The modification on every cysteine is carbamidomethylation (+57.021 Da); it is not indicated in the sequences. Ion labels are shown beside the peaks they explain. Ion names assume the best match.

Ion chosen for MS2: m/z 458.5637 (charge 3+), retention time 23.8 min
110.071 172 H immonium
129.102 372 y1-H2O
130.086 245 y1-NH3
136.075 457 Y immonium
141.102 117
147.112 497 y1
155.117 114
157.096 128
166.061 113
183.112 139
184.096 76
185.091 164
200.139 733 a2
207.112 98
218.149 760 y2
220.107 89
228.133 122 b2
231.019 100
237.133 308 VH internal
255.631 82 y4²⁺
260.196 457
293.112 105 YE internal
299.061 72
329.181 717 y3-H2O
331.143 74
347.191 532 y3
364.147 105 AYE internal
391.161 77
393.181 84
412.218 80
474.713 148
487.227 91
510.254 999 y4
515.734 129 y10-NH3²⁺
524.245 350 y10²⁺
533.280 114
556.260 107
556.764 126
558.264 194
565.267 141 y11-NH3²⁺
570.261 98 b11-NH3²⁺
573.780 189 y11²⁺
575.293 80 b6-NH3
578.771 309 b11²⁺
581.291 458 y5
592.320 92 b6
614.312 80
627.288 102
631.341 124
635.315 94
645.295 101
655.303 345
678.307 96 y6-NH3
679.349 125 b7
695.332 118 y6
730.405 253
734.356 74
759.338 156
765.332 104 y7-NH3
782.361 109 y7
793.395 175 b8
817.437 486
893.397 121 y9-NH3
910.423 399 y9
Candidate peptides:
1) NIVHGASNAYEAK (confidence 99%)
Modifications: none; Monoisotopic mass: 1372.6735 Da; Bonds covered: 10 of 12; Precursor neutral mass: 1372.669 Da; Order not fixed by the main ion series: N1-I2, G5-A6

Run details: Sample organism: Homo sapiens. Enzyme: trypsin. Dissociation method: HCD.